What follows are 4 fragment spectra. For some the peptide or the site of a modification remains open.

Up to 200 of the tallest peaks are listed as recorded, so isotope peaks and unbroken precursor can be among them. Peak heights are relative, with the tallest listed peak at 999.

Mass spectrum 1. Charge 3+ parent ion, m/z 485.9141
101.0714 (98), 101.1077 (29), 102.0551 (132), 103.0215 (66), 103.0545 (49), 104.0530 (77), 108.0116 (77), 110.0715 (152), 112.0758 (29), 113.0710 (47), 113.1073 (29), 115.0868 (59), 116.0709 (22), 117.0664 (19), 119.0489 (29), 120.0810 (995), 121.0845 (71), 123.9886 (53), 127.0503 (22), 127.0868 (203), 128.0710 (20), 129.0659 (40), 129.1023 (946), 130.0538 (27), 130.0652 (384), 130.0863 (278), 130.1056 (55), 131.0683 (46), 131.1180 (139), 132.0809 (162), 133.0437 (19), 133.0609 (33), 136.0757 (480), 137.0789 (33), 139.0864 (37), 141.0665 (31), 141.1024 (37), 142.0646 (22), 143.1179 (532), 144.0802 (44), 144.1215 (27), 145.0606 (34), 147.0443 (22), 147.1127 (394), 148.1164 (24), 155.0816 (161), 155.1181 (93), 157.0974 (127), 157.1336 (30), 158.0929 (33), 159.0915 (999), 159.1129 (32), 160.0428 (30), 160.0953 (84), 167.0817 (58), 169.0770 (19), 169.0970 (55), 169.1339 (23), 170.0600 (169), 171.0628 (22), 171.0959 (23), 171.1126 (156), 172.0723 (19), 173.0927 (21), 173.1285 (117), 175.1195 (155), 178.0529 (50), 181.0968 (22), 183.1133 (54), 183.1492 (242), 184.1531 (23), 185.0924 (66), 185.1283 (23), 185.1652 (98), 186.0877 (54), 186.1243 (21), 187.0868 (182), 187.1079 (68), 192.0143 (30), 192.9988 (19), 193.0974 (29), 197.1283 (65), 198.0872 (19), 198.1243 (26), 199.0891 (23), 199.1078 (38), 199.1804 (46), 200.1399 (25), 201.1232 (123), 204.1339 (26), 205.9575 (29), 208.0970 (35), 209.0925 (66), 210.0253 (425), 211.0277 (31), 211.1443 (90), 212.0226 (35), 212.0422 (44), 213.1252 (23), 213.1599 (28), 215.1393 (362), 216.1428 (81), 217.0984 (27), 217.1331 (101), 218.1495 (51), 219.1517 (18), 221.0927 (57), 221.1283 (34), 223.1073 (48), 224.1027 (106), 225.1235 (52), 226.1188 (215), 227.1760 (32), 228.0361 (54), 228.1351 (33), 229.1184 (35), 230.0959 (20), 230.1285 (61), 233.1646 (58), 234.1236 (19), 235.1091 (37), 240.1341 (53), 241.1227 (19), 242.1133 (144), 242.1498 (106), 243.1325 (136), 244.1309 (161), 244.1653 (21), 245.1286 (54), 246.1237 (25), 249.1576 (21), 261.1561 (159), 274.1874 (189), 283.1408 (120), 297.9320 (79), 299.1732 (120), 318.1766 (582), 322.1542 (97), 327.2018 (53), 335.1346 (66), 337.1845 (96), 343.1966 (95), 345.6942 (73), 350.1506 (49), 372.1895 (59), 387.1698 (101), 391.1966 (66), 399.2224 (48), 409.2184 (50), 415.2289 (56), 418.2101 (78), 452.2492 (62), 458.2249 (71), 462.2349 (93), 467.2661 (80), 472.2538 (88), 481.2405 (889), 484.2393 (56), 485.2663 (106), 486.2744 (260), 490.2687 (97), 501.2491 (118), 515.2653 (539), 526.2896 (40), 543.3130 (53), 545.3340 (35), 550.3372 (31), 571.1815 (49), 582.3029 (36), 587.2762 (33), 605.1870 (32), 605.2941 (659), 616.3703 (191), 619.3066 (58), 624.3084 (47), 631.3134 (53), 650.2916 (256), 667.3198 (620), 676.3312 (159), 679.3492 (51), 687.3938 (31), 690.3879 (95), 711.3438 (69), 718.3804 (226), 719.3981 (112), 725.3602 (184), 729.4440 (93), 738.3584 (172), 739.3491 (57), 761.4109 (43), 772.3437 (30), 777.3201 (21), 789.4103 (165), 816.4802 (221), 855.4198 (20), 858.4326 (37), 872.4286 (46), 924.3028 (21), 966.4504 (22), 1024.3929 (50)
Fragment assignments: y1 (147.1127), y2 (261.1561), y3 (318.1766), y4 (481.2405), y4++ (241.1227), y5 (667.3198), y6 (738.3584), b3 (391.1966), b4 (490.2687), b5 (605.2941), b6 (718.3804), b7 (789.4103), y1-H2O (129.1023), y1-NH3 (130.0863), y2-NH3 (244.1309), y5-NH3 (650.2916), b4-H2O (472.2538), b5-H2O (587.2762), a2 (235.1091), int(IA-CO) (157.1336), int(GN) (172.0723), int(IA) (185.1283), int(YG-CO) (193.0974), int(DI-CO) (201.1232), int(YG) (221.0927), int(DI) (229.1184), int(WY-CO) (322.1542), int(YGN) (335.1346), int(DKV) (343.1966), int(WY) (350.1506), int(VDIA) (399.2224), int(DKVD) (458.2249), Imm-K (101.1077), Imm-F (120.0810), Imm-Y (136.0757), Imm-W (159.0915), Imm-F isotope (121.0845), Imm-Y isotope (137.0789), y1 isotope (148.1164), Imm-W isotope (160.0953)
Ranking:
- FDKVDIAWYGNK, almost certain
Elemental formula: C69H98N16O19

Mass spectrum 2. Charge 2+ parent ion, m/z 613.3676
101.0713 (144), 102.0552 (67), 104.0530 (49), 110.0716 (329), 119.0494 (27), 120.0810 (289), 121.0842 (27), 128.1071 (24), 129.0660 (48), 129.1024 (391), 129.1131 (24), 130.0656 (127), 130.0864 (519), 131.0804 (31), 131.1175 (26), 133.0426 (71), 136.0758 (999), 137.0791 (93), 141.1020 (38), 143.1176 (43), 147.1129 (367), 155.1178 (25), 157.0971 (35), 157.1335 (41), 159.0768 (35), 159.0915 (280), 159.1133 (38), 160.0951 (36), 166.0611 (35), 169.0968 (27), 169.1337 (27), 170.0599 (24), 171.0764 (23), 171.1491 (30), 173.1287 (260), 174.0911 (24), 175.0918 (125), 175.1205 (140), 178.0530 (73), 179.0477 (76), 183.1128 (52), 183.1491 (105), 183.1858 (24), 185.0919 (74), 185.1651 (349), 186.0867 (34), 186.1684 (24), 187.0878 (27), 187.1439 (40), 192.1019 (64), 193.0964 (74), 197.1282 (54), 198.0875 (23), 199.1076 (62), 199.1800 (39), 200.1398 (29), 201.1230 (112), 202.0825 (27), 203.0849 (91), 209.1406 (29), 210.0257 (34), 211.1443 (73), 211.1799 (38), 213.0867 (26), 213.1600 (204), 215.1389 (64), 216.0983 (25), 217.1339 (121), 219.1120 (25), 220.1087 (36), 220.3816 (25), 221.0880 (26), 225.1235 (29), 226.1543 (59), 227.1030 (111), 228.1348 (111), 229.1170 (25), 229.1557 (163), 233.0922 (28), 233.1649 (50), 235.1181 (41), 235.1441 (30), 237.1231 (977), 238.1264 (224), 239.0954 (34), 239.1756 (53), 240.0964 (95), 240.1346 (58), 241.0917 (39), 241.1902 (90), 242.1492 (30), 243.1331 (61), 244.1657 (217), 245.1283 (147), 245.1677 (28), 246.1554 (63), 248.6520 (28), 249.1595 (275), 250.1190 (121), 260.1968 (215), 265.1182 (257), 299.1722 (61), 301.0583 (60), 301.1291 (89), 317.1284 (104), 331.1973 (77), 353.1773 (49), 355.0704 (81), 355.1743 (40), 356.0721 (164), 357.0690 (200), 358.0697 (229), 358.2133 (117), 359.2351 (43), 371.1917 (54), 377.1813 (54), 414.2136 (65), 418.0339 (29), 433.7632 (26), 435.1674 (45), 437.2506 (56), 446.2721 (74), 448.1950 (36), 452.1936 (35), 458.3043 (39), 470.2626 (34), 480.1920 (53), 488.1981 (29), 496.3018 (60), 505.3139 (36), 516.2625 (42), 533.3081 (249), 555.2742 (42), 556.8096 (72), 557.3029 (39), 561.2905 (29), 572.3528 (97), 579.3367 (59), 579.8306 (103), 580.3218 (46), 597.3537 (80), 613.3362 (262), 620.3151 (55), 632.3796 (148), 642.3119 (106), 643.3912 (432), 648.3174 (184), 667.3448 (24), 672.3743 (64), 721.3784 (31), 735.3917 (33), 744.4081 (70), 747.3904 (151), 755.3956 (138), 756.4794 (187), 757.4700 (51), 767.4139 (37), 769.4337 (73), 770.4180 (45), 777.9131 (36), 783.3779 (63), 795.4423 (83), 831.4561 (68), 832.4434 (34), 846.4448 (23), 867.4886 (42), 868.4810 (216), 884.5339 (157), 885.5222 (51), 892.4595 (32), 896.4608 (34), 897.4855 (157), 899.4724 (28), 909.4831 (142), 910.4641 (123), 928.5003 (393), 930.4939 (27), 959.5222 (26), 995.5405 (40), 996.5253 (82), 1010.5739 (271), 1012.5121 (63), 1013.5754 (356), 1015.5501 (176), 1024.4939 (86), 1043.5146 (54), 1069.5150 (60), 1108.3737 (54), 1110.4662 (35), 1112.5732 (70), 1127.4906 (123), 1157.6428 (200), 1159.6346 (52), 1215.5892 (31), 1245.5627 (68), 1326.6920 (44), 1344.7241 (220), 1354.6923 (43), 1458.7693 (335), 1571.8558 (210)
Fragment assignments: y1 (175.1205), y2 (246.1554), y4 (458.3043), y5 (572.3528), y6 (643.3912), y7 (756.4794), y8 (884.5339), y9 (1013.5754), b2 (213.1600), b4 (470.2626), a2 (185.1651), Imm-Q (101.0713), Imm-E (102.0552), Imm-R (129.1131), a2 isotope (186.1684)
Ranking:
- VLEQIANLVAR, highly likely
Elemental formula: C54H96N16O16

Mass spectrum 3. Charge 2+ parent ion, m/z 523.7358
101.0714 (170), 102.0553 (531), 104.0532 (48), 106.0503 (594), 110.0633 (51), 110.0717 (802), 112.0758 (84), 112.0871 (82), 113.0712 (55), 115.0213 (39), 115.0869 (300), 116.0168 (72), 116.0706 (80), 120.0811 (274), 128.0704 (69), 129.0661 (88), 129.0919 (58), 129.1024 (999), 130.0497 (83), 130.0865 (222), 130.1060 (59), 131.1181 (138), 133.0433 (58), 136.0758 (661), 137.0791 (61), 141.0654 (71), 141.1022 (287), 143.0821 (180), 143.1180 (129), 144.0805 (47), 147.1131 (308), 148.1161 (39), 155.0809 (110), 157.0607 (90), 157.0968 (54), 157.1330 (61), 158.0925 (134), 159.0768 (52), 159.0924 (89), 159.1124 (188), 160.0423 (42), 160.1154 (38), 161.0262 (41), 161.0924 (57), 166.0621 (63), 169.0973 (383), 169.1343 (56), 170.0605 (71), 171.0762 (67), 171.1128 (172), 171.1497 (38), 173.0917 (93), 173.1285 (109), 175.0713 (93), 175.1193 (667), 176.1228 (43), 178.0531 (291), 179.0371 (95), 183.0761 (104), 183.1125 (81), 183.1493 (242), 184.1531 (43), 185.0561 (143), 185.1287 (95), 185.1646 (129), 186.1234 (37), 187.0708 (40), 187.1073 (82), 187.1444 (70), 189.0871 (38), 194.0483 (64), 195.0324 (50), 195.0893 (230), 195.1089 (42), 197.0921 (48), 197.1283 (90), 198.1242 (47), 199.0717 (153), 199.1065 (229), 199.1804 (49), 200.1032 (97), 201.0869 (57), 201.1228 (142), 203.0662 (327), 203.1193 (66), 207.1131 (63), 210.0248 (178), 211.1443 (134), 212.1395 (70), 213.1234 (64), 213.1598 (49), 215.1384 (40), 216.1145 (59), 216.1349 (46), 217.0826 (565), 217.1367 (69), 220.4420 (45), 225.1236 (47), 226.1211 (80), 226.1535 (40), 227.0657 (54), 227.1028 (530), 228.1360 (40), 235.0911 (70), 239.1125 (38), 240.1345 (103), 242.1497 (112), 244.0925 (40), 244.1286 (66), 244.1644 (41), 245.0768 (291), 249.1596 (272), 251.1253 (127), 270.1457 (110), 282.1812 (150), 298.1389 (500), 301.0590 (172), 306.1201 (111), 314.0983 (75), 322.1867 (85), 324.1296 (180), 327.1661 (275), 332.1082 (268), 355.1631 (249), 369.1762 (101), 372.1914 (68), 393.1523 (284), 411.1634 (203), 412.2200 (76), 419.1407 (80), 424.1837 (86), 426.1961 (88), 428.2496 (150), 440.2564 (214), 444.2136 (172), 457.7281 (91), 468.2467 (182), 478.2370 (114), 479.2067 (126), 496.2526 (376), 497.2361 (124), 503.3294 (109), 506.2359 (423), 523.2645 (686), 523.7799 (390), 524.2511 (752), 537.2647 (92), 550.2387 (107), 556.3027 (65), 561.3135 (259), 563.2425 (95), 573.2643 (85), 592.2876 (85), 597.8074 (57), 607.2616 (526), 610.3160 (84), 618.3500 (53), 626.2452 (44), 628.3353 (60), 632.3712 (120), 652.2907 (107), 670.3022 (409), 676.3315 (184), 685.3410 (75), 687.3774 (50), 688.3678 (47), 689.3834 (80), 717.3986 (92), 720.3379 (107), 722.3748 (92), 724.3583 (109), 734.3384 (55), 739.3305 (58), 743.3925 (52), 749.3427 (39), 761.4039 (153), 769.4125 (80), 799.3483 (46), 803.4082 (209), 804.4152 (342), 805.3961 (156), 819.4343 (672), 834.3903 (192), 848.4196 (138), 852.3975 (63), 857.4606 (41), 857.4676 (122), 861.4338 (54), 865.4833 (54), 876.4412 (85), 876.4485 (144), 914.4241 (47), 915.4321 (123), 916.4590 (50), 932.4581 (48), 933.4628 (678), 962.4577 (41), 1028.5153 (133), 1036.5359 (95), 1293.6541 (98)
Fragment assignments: y1 (106.0503), y2 (235.0911), y5 (550.2387), y6 (607.2616), b2 (143.0821), b3 (240.1345), b4 (369.1762), b6 (497.2361), b7 (610.3160), y2-H2O (217.0826), y3-H2O (332.1082), y4-H2O (419.1407), a2 (115.0869), a3 (212.1395), Imm-E (102.0553)
Ranking:
- AAPEAGLSDES, more likely than not

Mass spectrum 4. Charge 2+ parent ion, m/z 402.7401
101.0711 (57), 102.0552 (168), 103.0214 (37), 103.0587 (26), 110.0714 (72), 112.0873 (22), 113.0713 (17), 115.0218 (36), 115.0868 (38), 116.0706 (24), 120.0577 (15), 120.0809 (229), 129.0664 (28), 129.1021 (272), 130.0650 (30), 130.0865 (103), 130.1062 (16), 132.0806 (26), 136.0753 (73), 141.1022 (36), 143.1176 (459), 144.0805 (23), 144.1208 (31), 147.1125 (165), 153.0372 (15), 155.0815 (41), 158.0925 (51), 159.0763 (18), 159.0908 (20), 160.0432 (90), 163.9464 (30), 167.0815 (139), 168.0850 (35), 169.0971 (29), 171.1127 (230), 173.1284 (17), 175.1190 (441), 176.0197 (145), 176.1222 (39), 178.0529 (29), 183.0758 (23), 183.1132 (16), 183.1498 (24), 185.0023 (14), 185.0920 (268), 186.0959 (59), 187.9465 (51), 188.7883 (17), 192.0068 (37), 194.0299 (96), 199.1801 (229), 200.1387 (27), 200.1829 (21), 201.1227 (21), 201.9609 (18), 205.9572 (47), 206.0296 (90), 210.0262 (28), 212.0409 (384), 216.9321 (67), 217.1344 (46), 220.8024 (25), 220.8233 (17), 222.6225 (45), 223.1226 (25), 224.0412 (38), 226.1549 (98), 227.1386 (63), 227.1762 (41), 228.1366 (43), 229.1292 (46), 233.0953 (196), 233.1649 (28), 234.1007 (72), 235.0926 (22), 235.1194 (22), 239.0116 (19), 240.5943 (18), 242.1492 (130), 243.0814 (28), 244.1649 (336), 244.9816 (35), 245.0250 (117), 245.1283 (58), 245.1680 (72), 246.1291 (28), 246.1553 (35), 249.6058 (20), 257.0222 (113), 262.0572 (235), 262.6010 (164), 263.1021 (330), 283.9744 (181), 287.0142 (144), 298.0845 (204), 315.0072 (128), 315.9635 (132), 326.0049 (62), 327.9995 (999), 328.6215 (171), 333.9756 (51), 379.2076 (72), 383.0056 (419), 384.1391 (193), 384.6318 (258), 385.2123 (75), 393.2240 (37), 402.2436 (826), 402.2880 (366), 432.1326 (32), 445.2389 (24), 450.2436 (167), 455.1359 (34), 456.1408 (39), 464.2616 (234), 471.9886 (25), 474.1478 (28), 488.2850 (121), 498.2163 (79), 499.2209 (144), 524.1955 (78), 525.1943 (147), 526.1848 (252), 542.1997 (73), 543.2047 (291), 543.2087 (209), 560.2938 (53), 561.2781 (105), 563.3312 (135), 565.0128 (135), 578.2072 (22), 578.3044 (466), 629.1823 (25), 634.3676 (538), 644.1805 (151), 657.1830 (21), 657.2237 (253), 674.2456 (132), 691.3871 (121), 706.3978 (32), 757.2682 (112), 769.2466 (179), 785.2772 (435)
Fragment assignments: y1 (175.1190), y2 (246.1553), y3 (393.2240), y4 (464.2616), y5 (563.3312), y6 (634.3676), b2 (171.1127), b3 (242.1492), y1-NH3 (158.0925), y2-NH3 (229.1292), a2 (143.1176), Imm-R-NH3 (112.0873), Imm-F (120.0809), a2 isotope (144.1208), y1 isotope (176.1222)
Ranking:
- AVAVAFAR, highly likely
Elemental formula: C37H61N11O9

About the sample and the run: Protein digestion was performed with trypsin. Multiply charged fragments may be listed at their singly charged m/z, since the data were charge-deconvoluted.